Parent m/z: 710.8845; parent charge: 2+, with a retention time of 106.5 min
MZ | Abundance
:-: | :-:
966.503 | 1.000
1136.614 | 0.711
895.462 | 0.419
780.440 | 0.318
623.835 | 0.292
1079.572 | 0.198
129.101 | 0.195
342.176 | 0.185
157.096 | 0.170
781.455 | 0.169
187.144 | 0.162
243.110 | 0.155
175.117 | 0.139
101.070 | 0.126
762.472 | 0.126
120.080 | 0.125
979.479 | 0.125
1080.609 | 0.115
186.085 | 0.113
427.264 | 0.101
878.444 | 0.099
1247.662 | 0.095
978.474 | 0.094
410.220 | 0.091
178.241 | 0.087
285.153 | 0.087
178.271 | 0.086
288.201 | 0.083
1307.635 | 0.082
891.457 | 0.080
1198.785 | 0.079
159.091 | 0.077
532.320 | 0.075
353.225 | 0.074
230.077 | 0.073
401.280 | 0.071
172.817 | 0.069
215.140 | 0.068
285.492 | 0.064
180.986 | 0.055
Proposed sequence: GVQGLADTFMLLR 99%
PTMs: none | Molecular formula: C63H105N17O18S | Error: +0.0 ppm | Intensity explained: 69% | Backbone bonds with an ion: 10 of 12 | Precursor neutral mass: 1419.754 Da | Specificity: one end was not made by the enzyme
Interpreted peaks: 101.070 Imm-Q, 120.080 Imm-F, 129.101 a_2, 157.096 b_2, 175.117 y_1, 186.085 internal QG, 285.153 b_3, 288.201 y_2, 342.176 b_4, 401.280 y_3, 532.320 y_4, 623.835 y_11-H2O 2+, 780.440 y_6, 878.444 y_7-NH3, 895.462 y_7, 966.503 y_8, 1079.572 y_9, 1136.614 y_10, 1247.662 y_11-NH3

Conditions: Conditions of this sample: organism: Saccharomyces cerevisiae. Digest: trypsin. Dissociation method: HCD.